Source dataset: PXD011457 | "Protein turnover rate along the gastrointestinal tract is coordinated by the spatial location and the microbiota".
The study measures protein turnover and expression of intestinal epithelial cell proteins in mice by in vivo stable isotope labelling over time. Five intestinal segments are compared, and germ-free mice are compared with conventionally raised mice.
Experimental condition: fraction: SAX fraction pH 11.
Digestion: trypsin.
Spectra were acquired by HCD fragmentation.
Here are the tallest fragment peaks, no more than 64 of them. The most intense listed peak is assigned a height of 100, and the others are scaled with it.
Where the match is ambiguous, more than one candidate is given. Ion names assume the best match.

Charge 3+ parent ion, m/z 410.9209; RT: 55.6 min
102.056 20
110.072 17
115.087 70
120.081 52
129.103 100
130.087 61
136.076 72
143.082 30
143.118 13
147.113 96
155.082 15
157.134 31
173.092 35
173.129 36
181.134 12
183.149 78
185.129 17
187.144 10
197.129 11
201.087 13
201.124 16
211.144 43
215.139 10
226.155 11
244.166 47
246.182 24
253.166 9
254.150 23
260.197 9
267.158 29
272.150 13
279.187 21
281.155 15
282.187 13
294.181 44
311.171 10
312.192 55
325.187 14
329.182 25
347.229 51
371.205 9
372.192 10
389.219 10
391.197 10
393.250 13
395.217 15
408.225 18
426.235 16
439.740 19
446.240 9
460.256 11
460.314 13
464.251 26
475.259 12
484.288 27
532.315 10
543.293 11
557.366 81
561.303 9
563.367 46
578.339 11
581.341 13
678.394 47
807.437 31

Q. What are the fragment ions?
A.
ion	m/z
y1	147.11
y2	246.18
y3	347.23
y4	460.31
y5	557.37
y5++	279.19
b4	464.25
b5	561.30
b5++	281.16
y1-H2O	129.10
y1-NH3	130.09
b4-H2O	446.24
b5-H2O	543.29
b5-H2O++	272.15
b6-NH3++	329.18
b9-H2O++	484.29
TPI-H2O internal	294.18
TPI internal	312.19
immonium Y	136.08

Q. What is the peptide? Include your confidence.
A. YKATPIPITVK
Probability correct: 99%
Other possibilities: -

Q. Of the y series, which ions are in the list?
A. y1, y2, y3, y4 and y5.

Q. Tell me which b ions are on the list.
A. b4 and b5.

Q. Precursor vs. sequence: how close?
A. Calculated m/z 410.9201 implies an error of +2.0 ppm.

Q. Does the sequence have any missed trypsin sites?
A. Total missed: 1 (after K2).